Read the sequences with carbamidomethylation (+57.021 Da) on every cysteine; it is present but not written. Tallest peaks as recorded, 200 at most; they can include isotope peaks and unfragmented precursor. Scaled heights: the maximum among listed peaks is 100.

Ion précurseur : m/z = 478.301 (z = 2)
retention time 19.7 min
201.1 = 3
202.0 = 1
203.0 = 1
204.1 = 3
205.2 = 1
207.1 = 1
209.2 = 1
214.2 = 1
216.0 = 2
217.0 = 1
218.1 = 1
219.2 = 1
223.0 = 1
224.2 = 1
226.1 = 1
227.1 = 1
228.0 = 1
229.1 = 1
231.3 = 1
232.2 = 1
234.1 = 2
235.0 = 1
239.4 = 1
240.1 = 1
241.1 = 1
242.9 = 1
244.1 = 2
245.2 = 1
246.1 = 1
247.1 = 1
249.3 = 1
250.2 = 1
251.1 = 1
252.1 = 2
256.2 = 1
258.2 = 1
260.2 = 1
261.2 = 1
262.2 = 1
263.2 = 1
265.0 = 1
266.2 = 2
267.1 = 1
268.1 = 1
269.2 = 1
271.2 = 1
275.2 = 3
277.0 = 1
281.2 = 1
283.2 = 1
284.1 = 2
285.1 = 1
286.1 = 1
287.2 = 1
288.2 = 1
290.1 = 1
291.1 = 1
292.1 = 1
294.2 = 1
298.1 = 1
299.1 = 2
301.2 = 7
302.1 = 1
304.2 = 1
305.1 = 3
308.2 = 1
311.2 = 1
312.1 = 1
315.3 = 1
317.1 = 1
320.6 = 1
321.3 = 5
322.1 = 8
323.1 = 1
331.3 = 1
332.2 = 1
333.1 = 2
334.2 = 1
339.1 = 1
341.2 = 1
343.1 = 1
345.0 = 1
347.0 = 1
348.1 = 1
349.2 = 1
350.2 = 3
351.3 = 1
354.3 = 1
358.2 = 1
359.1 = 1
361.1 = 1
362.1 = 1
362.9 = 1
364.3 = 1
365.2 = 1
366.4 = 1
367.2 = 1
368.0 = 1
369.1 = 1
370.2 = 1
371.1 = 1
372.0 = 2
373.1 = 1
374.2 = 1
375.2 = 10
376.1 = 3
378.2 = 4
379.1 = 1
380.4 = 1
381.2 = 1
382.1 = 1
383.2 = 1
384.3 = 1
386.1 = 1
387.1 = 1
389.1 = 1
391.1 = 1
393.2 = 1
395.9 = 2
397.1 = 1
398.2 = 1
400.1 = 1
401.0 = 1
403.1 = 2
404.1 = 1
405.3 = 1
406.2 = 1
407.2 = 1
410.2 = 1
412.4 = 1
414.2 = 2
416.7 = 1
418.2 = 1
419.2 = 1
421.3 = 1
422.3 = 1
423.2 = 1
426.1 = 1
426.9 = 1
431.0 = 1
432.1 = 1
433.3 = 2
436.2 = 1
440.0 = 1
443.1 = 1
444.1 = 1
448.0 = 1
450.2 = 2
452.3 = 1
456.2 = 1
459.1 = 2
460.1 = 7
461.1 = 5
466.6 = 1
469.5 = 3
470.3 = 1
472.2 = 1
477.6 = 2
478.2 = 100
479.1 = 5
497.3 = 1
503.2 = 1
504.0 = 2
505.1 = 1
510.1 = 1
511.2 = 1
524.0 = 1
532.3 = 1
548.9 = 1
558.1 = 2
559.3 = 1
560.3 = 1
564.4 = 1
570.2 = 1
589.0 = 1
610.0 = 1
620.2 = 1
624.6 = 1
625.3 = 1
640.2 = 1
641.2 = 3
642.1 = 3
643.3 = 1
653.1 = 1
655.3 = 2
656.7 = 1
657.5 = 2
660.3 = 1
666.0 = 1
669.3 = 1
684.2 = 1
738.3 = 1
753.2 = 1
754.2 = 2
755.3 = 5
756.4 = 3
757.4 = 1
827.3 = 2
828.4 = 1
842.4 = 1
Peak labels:
204.1 y2 +GK
301.2 y3 +P
372.0 y4 +A
459.1 y5 +S
657.5 y7 +VV
756.4 y8 +V
827.3 y9 +A
299.1 b3 +KAV
398.2 b4 +V
497.3 b5 +V
655.3 b7 +SA
381.2 b4-NH3
271.2 a3
469.5 p-H2O²⁺
757.4 y8 M+1
828.4 y9 M+1
Interpretation: KAVVVSAPGK, probability 0.99
Calculated mass: 954.5862 Da | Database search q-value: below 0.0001 | Protein: Aspartokinase 3 (yclM, P94417) | Species: Bacillus subtilis | Neutral mass: 954.587 Da | Residues the ladder does not order: G9-K10

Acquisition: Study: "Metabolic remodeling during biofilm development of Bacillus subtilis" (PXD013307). Material from Bacillus subtilis subsp. subtilis NCIB 3610 = ATCC 6051 = DSM 10 was analysed. Sample details: strain: NCIB 3610; material: pellicle biofilm cells; time: 28 h. Digest: trypsin. The fragmentation method was HCD. The fragment scans are low resolution (about ±0.5 m/z).